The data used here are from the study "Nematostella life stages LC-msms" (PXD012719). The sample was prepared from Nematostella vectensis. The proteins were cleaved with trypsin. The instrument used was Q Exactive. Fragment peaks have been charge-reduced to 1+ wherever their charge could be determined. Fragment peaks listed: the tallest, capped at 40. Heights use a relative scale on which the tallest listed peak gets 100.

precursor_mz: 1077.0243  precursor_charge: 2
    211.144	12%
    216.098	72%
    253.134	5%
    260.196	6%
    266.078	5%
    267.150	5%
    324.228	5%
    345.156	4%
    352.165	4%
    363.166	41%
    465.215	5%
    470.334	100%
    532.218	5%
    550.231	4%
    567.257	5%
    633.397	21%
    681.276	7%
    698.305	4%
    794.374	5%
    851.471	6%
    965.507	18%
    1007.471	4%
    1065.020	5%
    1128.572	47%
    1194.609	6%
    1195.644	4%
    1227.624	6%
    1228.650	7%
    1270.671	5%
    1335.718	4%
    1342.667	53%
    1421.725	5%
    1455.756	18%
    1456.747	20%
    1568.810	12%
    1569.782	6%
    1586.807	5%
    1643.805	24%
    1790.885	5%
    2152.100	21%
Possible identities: {"TNFFGMLDVYNSMYPLLK": "near certain, 99%"}
Modified residues: none; Elemental formula: C101H149N21O27S2; Calculated mass: 2152.0373 Da; Share of listed intensity explained: 83%; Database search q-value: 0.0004; Organism: Nematostella vectensis; Order taken from the database: T1-N2, D8-V9, S12-M13, P15-L16, L17-K18
Labelled peaks: 260.196 [y2]; 470.334 [y4]; 633.397 [y5]; 851.471 [y7]; 965.507 [y8]; 1128.572 [y9]; 1342.667 [y11]; 1455.756 [y12]; 1586.807 [y13]; 1643.805 [y14]; 1790.885 [y15]; 216.098 [b2]; 363.166 [b3]; 567.257 [b5]; 698.305 [b6]; 1569.782 [y13-NH3]; 345.156 [b3-H2O]; 550.231 [b5-NH3]; 681.276 [b6-NH3]; 1007.471 [b9-H2O]; 211.144 [PL internal]; 324.228 [PLL internal]; 352.165 [FFG internal]; 1456.747 [y12 iso1]